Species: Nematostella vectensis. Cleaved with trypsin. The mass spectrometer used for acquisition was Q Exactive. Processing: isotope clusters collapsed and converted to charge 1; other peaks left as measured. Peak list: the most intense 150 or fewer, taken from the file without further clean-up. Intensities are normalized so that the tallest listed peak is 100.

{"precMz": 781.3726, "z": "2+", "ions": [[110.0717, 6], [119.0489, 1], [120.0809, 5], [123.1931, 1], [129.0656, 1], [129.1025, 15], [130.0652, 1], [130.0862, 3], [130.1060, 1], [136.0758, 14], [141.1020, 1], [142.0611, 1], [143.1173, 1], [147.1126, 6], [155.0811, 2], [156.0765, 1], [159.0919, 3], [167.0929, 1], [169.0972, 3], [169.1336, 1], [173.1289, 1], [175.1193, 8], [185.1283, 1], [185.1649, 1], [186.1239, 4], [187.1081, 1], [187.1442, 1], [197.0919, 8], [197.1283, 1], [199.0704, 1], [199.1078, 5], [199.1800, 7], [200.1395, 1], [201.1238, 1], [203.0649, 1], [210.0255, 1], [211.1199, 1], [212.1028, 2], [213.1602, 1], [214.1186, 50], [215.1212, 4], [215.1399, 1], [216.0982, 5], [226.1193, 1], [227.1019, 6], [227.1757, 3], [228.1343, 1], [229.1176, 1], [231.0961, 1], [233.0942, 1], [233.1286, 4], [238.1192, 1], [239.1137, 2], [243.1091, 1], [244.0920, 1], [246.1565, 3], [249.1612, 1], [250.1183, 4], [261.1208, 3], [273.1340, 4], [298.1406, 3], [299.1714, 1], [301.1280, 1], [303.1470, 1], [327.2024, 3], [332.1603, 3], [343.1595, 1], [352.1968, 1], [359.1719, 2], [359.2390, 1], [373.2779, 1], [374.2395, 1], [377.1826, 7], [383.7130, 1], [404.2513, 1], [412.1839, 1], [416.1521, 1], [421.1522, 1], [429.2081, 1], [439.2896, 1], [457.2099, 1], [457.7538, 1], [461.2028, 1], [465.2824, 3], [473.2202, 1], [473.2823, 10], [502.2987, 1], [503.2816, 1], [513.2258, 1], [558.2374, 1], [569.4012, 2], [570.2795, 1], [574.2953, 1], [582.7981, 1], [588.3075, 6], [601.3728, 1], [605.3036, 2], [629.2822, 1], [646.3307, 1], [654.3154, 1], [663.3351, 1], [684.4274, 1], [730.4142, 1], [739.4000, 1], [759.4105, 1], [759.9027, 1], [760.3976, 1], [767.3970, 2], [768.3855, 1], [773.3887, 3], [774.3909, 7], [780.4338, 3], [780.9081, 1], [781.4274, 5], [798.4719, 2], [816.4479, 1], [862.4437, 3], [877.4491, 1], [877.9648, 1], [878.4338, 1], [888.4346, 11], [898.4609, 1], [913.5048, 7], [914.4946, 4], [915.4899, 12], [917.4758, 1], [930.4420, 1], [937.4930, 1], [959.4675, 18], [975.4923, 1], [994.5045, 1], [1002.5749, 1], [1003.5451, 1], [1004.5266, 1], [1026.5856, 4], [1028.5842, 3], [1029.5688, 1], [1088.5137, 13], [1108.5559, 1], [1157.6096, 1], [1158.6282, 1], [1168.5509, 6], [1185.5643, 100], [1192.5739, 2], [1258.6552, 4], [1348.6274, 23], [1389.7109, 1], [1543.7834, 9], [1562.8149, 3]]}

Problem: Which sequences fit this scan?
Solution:
* VNYPEANWDNLAR, probability 99%

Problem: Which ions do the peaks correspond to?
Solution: {"1185.5643": "y10", "214.1186": "b2", "1348.6274": "y11", "959.4675": "y8", "136.0758": "immonium Y", "1088.5137": "y9", "888.4346": "y7", "473.2823": "y4", "175.1193": "y1", "197.0919": "b2-NH3", "377.1826": "b3", "774.3909": "y6", "588.3075": "y5", "227.1019": "PE internal", "199.1078": "PE-CO internal", "215.1212": "b2 13C", "186.1239": "a2", "273.1340": "NW-CO internal", "298.1406": "PEA internal", "246.1565": "y2", "159.0919": "immonium W", "359.1719": "b3-H2O", "200.1395": "NL-CO internal", "301.1280": "NW internal", "412.1839": "PEAN internal", "343.1595": "DNL internal", "228.1343": "NL internal", "359.2390": "y3", "185.1283": "LA internal", "461.2028": "YPEA internal", "299.1714": "NLA internal", "457.2099": "b4-NH3"}

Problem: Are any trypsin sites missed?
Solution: No, none.

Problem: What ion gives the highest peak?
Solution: m/z 1185.5643: y10, the last 10 residues (PEANWDNLAR), charge 1+.